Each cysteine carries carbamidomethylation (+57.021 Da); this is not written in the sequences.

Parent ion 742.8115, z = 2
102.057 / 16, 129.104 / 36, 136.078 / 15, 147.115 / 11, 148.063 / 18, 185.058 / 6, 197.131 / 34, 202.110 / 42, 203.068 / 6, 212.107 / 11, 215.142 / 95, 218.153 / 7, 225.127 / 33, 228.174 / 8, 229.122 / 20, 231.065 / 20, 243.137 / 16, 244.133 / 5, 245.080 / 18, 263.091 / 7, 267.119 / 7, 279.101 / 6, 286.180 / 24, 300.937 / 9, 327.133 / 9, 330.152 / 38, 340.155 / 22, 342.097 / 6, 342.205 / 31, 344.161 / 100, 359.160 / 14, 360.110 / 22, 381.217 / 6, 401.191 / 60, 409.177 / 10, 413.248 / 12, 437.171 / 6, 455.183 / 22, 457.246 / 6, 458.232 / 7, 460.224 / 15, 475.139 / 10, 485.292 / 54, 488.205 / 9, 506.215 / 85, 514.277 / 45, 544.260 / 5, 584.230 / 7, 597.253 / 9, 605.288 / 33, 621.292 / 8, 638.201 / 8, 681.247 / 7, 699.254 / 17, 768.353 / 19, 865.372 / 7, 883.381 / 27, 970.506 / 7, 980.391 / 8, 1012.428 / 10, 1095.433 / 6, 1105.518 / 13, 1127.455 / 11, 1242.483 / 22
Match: ELDDEDYVKDDE, 99%
Elemental formula: C61H89N13O30 | Precursor error: +16.6 ppm | Cleavages seen: 9 of 11 | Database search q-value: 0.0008 | Protein: DNA-directed RNA polymerase subunit beta (rpoB, A0A1D2JV75) | Residues: 1154-1165 | Cleavage: one end was not made by the enzyme | Order taken from the database: E1-L2, K9-D10
Labelled peaks: a1 at 102.057; imm(Y) at 136.078; y1 at 148.063; internal-DD-CO at 203.068; a2 at 215.142; b2-H2O at 225.127; internal-VK at 228.174; internal-LD at 229.122; internal-DD at 231.065; b2 at 243.137; internal-KD at 244.133; y2-H2O at 245.080; y2 at 263.091; internal-DY at 279.101; b3-H2O at 340.155; internal-KDD at 359.160; y3-H2O at 360.110; b4-H2O at 455.183; internal-VKDD at 458.232; internal-DDED at 475.139; y4-H2O at 488.205; y4 at 506.215; b5-H2O at 584.230; y5 at 605.288; b6-H2O at 699.254; y6 at 768.353; y7-H2O at 865.372; y7 at 883.381; y8 at 1012.428; y9 at 1127.455; y10 at 1242.483

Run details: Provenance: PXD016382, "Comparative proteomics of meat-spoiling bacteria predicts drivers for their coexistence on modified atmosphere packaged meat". Enzyme: trypsin. The peptide ions were fragmented by HCD; the mass spectrometer was Q Exactive HF-X.